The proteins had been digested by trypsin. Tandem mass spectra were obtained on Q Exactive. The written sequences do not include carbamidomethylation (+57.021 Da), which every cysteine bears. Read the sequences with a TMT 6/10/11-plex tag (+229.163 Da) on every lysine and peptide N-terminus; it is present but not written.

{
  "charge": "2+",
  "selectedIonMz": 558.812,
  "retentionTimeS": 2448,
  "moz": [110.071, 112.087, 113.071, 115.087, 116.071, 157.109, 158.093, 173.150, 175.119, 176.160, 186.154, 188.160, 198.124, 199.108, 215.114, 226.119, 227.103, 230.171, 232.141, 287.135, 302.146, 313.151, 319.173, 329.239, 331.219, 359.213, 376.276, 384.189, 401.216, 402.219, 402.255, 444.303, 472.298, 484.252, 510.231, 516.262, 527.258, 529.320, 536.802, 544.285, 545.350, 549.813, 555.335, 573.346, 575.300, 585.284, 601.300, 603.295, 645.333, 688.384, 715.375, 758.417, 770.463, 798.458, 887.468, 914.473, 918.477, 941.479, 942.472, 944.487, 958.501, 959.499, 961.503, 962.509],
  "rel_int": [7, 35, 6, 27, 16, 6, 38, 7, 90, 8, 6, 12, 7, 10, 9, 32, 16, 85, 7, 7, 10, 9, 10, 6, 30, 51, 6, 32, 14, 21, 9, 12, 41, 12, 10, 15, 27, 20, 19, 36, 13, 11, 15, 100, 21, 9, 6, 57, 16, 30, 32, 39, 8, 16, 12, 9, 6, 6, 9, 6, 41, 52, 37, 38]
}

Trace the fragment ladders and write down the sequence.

Precursor m/z = 558.812, charge = 2+, neutral mass = 1115.609 Da.

In the y series, reading runs from the C-terminus and begins at water plus a proton (19.018):
y1 175.119: +156.101 = R
y2 232.141: +57.022 = G
y3 319.173: +87.032 = S
y5 544.285: +225.112 = possibly P + Q
y6 645.333: +101.048 = T
y7 758.417: +113.084 = L/I
MH+ minus the last y ion: 358.20 = E with the terminal +229.16

Reading the b ions from the N-terminus, with a proton (1.007) as the start:
b1 359.213: +358.206 = E with the terminal +229.16
b2 472.298: +113.085 = L/I
b3 573.346: +101.048 = T
b5 798.458: +225.112 = possibly P + Q
Beyond the last b ion, up to the whole peptide (MH+, less water): 300.15 = residues left unassigned

That gives ELT{225.112}SGR; these steps do not settle the rest. Each L may be isoleucine.

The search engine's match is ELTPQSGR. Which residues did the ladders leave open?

PQ weighs 225.111, for the gap of 225.112.
Whole peptide: calculated 1115.614 Da, measured 1115.609.

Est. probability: 0.99
Annotation: {"112.087": "imm(R-NH3)", "157.109": "y(1)-H2O", "158.093": "y(1)-NH3", "175.119": "y(1)", "198.124": "int(PQ-CO)", "199.108": "int(TP)", "215.114": "y(2)-NH3", "226.119": "int(PQ)", "230.171": "cleaved tag", "232.141": "y(2)", "302.146": "y(3)-NH3", "313.151": "int(PQS)", "319.173": "y(3)", "331.219": "a(1)", "359.213": "b(1)", "444.303": "a(2)", "472.298": "b(2)", "527.258": "y(5)-NH3", "544.285": "y(5)", "545.350": "a(3)", "549.813": "precursor-H2O++", "555.335": "b(3)-H2O", "573.346": "b(3)", "645.333": "y(6)", "758.417": "y(7)", "770.463": "a(5)", "798.458": "b(5)"}